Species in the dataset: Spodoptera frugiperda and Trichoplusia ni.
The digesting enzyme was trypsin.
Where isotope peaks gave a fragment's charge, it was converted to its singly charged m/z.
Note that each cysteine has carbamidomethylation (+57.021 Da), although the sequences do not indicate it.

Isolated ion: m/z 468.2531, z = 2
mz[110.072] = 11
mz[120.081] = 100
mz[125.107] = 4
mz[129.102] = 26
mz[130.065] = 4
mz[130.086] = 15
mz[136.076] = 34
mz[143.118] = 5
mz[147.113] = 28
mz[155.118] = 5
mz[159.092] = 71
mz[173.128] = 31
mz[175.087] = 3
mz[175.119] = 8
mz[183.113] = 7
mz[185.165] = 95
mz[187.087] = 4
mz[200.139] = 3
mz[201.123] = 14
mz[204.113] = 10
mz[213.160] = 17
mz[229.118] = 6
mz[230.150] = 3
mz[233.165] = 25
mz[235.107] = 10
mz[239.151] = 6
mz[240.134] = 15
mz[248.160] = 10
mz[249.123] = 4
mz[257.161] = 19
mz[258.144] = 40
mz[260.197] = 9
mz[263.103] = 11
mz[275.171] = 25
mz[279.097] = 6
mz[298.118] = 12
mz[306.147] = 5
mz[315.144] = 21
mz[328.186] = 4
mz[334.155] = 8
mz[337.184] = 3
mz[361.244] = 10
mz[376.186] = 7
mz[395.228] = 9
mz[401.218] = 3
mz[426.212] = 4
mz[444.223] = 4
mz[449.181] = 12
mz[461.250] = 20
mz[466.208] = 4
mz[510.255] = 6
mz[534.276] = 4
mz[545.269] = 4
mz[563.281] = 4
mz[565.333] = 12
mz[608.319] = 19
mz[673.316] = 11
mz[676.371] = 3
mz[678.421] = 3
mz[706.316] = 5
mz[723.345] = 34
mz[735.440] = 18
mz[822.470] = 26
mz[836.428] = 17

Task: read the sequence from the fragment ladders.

Precursor at m/z 468.2531 and 2+, hence neutral mass 934.492 Da.

With water plus a proton (19.018) as the starting point, the y ladder from the C-terminus reads:
y1 147.113: +128.095 = K
y2 275.171: +128.058 = Q
y3 461.250: +186.079 = W
y4 608.319: +147.069 = F
y5 723.345: +115.026 = D
y6 836.428: +113.083 = L/I
The last y ion falls 99.07 short of MH+, which corresponds to V

b series, read from the N-terminus, beginning at a proton (1.007):
b2 213.160: +212.153 = a gap (could be L/I + V, in either order)
b3 328.186: +115.026 = D

The match is the peptide VLDFWQK. Its calculated mass is 934.491 Da. Caveat: nothing in these steps tells L from I.

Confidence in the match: 0.99
Fragment ions:
120.081,Imm-F
129.102,y1-H2O
130.086,y1-NH3
147.113,y1
159.092,Imm-W
185.165,a2
201.123,internal LD-CO
213.160,b2
229.118,internal LD
235.107,internal DF-CO
257.161,y2-H2O
258.144,y2-NH3
263.103,internal DF
275.171,y2
315.144,internal WQ
328.186,b3
334.155,internal FW
376.186,internal LDF
444.223,y3-NH3
449.181,internal DFW
461.250,y3
608.319,y4
706.316,y5-NH3
723.345,y5
836.428,y6